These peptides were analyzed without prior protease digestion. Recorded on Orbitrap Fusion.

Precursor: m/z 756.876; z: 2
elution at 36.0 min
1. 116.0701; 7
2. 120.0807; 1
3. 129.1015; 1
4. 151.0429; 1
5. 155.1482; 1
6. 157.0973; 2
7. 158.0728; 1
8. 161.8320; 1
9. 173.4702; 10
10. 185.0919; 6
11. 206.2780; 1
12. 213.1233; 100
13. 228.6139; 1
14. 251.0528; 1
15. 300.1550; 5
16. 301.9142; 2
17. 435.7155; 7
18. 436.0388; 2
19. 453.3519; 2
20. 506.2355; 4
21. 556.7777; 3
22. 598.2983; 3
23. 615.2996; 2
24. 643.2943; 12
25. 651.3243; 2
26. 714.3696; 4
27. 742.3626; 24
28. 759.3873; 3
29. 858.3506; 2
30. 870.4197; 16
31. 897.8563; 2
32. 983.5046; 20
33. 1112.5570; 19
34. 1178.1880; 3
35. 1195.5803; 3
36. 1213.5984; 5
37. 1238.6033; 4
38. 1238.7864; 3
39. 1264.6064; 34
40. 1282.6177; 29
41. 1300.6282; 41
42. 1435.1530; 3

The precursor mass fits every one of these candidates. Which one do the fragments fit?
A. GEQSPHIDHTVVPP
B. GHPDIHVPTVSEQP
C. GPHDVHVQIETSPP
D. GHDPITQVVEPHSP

Select C (GPHDVHVQIETSPP).

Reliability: 0.99
Peak labels: 213.12: y2, 1300.63: b12, 1282.62: b12-18, 742.36: b7, 983.50: b9, 1112.56: b10, 870.42: b8, 643.29: b6, 435.72: b8^2, 116.07: y1, 185.09: SP internal, 300.16: y3, 1213.60: b11, 714.37: a7, 506.24: b5, 1195.58: b11-18, 556.78: b10^2, 598.30: b11-18^2, 615.30: a6, 157.10: SP-28 internal